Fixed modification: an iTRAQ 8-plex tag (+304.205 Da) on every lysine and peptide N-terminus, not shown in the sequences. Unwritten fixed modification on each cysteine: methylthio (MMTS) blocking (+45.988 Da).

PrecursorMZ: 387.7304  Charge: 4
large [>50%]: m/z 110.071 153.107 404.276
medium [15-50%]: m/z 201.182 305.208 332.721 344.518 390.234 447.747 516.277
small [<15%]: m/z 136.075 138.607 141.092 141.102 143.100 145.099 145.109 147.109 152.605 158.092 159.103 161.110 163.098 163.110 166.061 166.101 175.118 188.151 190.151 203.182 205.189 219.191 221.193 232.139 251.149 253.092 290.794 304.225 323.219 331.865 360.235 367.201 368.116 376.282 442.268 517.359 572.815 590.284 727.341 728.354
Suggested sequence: VIHDDKGR
Est. probability: 0.99
Modified residues: only the fixed ones | Explained intensity: 57% | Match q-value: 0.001 | Measured neutral mass: 1546.892 Da | Order not shown by the fragments: none
Interpreted peaks:
110.071  immonium H
158.092  y1-NH3
175.118  y1
232.139  y2
251.149  internal-IH
253.092  internal-HD
305.208  intact tag
332.721  y3²⁺
344.518  y6³⁺
368.116  internal-HDD
376.282  a1
390.234  y4²⁺
404.276  b1
447.747  y5²⁺
516.277  y6²⁺
517.359  b2
572.815  y7²⁺

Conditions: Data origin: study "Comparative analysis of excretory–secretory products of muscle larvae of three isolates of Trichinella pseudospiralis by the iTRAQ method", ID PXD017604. The sample under study is from Trichinella pseudospiralis. The sample: material: excretory-secretory products of muscle larvae; time: muscle larva stage; isolates mixed: USA, Australia, Russia (2 channels each). The protease here was trypsin. Note that the instrument was Q Exactive.